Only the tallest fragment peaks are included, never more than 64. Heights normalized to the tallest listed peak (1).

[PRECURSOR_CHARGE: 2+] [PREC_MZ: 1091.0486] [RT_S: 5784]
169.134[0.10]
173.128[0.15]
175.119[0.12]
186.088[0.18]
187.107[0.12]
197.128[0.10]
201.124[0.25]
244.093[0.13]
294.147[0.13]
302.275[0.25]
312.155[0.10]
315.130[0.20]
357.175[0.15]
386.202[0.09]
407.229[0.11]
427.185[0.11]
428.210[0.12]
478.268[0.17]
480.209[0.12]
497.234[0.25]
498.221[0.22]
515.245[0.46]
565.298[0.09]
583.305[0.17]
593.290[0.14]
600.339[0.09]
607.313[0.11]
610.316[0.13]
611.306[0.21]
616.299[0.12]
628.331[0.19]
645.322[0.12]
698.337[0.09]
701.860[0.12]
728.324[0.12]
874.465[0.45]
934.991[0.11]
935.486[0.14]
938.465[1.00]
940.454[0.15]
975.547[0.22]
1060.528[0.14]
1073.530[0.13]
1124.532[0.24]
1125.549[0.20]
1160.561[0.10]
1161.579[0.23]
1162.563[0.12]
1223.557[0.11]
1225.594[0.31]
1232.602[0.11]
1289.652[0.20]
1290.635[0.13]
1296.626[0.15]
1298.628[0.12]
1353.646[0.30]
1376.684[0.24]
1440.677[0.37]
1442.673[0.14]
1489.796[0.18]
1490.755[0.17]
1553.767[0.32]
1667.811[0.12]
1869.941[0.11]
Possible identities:
* SLANEILSGATWPSFEALM(ox)K 99%
Chemical formula: C98H153N23O31S
Calculated mass: 2180.0824 Da
Mass error: +0.1 ppm
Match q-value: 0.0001
Species: Ectocarpus siliculosus
Observed mass: 2180.083 Da
Annotated peaks: a2 (173.128), int AN (186.088), b2 (201.124), int NE (244.093), y2 (294.147), int ANE (315.130), int NEI (357.175), b4 (386.202), y3 (407.229), int LANE (428.210), y4 (478.268), b5-H2O (497.234), b5-NH3 (498.221), b5 (515.245), y5 (607.313), b6-H2O (610.316), b6-NH3 (611.306), b6 (628.331), int PSFEAL (645.322), y8-CH4SO (874.465), y8 (938.465), y9 (1124.532), y10 (1225.594), y12-CH4SO (1289.652), y11 (1296.626), y12 (1353.646), y13-CH4SO (1376.684), y13 (1440.677), y14 (1553.767), b18-H2O (1869.941)

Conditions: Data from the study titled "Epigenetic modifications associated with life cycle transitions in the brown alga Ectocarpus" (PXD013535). The analysed material came from Ectocarpus siliculosus. Experimental condition: strain: Ec32; material: histones from isolated nuclei; extract: acid-extracted histones, SDS-PAGE gel band, protease digest. Peptides were produced with trypsin as the protease. Spectra were recorded on Q Exactive HF-X using HCD fragmentation.